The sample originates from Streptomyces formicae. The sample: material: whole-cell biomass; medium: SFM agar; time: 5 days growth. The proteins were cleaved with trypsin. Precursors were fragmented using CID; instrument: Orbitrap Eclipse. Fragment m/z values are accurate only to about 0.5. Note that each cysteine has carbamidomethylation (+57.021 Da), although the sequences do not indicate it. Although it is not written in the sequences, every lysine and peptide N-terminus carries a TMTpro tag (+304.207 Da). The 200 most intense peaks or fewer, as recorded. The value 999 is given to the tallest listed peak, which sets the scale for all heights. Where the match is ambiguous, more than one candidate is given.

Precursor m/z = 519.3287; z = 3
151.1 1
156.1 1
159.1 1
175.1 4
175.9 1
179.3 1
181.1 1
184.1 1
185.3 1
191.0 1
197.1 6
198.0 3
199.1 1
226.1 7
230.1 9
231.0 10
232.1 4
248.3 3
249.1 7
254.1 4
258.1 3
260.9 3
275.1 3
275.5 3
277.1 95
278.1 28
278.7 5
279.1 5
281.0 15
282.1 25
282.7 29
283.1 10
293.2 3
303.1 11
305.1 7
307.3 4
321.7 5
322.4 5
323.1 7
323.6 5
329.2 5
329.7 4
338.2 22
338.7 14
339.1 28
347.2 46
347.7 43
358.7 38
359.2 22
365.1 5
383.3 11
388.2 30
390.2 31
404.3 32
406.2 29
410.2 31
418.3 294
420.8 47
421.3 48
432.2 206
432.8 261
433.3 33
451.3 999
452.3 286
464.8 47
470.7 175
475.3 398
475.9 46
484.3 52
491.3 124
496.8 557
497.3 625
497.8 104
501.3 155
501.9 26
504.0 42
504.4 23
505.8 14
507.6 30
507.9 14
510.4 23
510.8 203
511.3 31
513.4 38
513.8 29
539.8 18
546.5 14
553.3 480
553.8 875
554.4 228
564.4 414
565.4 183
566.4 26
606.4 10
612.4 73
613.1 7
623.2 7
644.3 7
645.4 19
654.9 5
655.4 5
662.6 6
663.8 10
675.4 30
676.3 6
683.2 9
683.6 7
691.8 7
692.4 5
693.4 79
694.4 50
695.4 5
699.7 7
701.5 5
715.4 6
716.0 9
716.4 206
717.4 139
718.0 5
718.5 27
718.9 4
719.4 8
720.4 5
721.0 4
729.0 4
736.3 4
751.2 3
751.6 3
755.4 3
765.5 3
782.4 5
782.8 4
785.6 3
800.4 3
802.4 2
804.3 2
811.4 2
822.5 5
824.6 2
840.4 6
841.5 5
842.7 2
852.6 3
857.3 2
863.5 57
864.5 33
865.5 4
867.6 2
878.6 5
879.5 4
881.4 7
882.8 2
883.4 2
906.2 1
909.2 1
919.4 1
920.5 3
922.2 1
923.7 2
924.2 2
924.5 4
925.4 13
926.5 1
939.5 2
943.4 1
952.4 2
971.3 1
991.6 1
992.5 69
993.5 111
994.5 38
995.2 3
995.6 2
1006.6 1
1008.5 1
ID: VLAGAFEIK
Confidence: almost certain, 99%
Modified residues: only the fixed ones | Chemical formula: C61[13C]14H124N12[15N]4O18 | Theoretical neutral mass: 1554.9631 Da | Mass error: +0.8 ppm | Share of listed intensity explained: 43% | Protein: Phosphate ABC transporter, periplasmic phosphate-binding protein PstS (KY5_4269c, A0A291QCR3) | Species: Streptomyces formicae | Order not fixed by the main ion series: L2-A5
Assigned peaks:
ion	m/z
y2++	282.7
y3++	347.2
b5++	358.7
b1+	404.3
y4++	420.8
b6++	432.8
y1+	451.3
y1+ isotope	452.3
b7++	497.3
b8++	553.3
y2+	564.4
y2+ isotope	565.4
y3-H2O+	675.4
y3-H2O+ isotope	676.3
y3+	693.4
b5+	716.4
b6+	863.5
b6+ isotope	864.5
b7+	992.5